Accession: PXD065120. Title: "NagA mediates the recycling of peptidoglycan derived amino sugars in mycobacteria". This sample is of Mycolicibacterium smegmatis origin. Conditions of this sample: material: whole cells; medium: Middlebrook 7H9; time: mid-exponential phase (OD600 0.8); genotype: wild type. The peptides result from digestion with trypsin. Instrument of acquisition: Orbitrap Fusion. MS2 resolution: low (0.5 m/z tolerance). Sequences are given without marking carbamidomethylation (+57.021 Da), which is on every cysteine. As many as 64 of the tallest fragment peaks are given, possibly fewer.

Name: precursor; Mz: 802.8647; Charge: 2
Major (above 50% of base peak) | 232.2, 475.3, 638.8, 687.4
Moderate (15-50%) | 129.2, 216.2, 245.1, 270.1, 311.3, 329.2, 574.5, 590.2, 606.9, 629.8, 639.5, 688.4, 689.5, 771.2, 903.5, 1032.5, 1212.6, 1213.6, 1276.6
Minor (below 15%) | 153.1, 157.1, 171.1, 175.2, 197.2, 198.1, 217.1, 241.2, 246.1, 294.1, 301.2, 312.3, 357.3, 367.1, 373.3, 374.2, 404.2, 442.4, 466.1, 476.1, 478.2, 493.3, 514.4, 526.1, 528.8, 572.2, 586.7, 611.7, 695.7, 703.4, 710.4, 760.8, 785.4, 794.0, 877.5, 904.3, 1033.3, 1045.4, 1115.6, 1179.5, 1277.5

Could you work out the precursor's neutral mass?
1603.715 Da, the result of (m/z minus 1.00728) times 2.

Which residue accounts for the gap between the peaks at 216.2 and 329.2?
Peak-to-peak difference 113.0; matches leucine or isoleucine (L/I), residue mass 113.1.

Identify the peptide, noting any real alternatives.
1) SKLPM(+15.99)ETDPDAGDGR - 0.99

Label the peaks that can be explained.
[(157.1, "y(1)-H2O"), (175.2, "y(1)"), (216.2, "b(2)"), (232.2, "y(2)"), (301.2, "a(3)"), (311.3, "b(3)-H2O"), (329.2, "b(3)"), (404.2, "y(4)"), (475.3, "y(5)"), (476.1, "y(5) isotope"), (572.2, "y(6)-H2O"), (590.2, "y(6)"), (629.8, "b(12)^2 or y(12)-H2O^2"), (638.8, "y(12)^2"), (687.4, "y(7)"), (688.4, "y(7) isotope"), (695.7, "y(13)^2"), (794.0, "parent-H2O^2"), (903.5, "y(9)"), (904.3, "y(9) isotope"), (1032.5, "y(10)"), (1033.3, "y(10) isotope"), (1179.5, "y(11)"), (1276.6, "y(12)"), (1277.5, "y(12) isotope")]

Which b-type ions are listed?
b2 and b3.

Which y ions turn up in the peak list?
y1, y2, y4, y5, y6, y7, y9, y10, y11, y12 and y13.

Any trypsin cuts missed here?
Yes, 1; the enzyme did not cut after K2.